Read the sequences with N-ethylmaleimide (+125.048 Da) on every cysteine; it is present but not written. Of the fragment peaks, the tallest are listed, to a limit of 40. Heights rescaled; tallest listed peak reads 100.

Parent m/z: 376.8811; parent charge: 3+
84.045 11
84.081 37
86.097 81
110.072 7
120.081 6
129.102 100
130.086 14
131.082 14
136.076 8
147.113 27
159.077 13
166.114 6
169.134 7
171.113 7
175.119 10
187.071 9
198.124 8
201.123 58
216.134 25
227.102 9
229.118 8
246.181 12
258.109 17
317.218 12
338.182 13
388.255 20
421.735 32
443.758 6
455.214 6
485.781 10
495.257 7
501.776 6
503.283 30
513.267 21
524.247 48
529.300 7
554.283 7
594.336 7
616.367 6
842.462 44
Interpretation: ASKPEIDAAVK
Posterior probability: 0.99
PTMs: none
Mass error: +2.5 ppm
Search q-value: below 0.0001
Order not fixed by the main ion series: P4-E5
Annotated peaks:
84.045 11 Imm-E-H2O
84.081 37 Imm-K-NH3
86.097 81 Imm-L/I
110.072 7 ?
120.081 6 ?
129.102 100 y1-H2O
130.086 14 y1-NH3
131.082 14 a2
136.076 8 ?
147.113 27 y1
159.077 13 b2
166.114 6 ?
169.134 7 ?
171.113 7 int AV
175.119 10 ?
187.071 9 int DA
198.124 8 int SK-H2O
201.123 58 int ID-CO
216.134 25 int SK
227.102 9 int PE
229.118 8 int ID
246.181 12 y2
258.109 17 int DAA
317.218 12 y3
338.182 13 ?
388.255 20 y4
421.735 32 y8(2+)
443.758 6 ?
455.214 6 int PEID
485.781 10 y9(2+)
495.257 7 b5-H2O
501.776 6 ?
503.283 30 y5
513.267 21 b5
524.247 48 ?
529.300 7 y10(2+)
554.283 7 ?
594.336 7 ?
616.367 6 y6
842.462 44 y8

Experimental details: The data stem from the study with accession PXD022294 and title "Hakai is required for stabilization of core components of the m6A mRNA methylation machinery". The analysed material came from Drosophila melanogaster. Sample details: strain: S2R+; material: cells; genotype: control knockdown (lacZ dsRNA). Digestion protease: trypsin. Fragment spectra were generated by HCD and measured on Q Exactive Plus.